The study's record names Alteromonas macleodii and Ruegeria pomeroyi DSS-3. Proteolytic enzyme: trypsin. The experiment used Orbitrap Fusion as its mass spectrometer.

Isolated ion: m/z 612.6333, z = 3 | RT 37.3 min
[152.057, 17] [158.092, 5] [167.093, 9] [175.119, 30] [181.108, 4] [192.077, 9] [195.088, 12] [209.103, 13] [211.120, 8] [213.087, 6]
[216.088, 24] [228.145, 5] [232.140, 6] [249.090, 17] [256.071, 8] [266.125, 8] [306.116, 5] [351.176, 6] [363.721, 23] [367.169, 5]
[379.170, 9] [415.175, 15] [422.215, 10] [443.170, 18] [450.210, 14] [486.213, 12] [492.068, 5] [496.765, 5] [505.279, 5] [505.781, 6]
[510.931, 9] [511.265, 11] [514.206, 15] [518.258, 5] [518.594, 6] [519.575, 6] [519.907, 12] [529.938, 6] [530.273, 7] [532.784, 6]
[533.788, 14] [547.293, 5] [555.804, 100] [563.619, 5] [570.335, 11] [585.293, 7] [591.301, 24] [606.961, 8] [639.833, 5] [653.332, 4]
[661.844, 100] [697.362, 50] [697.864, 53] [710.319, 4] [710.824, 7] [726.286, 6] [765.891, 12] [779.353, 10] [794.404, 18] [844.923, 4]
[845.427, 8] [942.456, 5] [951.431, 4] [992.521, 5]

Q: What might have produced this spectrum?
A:
1) M[Oxidation]TGHAPDTPADRGPAVAR	99%

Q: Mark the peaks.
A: 158.092 [y1-NH3], 167.093 [internal GH-CO], 175.119 [y1], 181.108 [internal HA-CO], 195.088 [internal GH], 209.103 [internal HA], 213.087 [b4-H2O++], 228.145 [y2-H2O], 249.090 [b2], 266.125 [internal GHA], 363.721 [y7++], 367.169 [internal TGHA], 379.170 [b4-CH4SO], 415.175 [a4], 443.170 [b4], 450.210 [b5-CH4SO], 486.213 [a5], 496.765 [y10-NH3++], 505.279 [y10++], 505.781 [y10++ 13C], 510.931 [y15+++], 511.265 [y15+++ 13C], 514.206 [b5], 529.938 [y16+++], 530.273 [y16+++ 13C], 547.293 [y11-NH3++], 555.804 [y11++], 563.619 [y17+++], 570.335 [y6], 591.301 [prec-CH4SO+++], 606.961 [prec-NH3+++], 653.332 [y13-NH3++], 661.844 [y13++], 697.362 [y14++], 697.864 [y14++ 13C], 726.286 [b7], 765.891 [y15++], 794.404 [y16++], 844.923 [y17++], 845.427 [y17++ 13C], 992.521 [y10-NH3]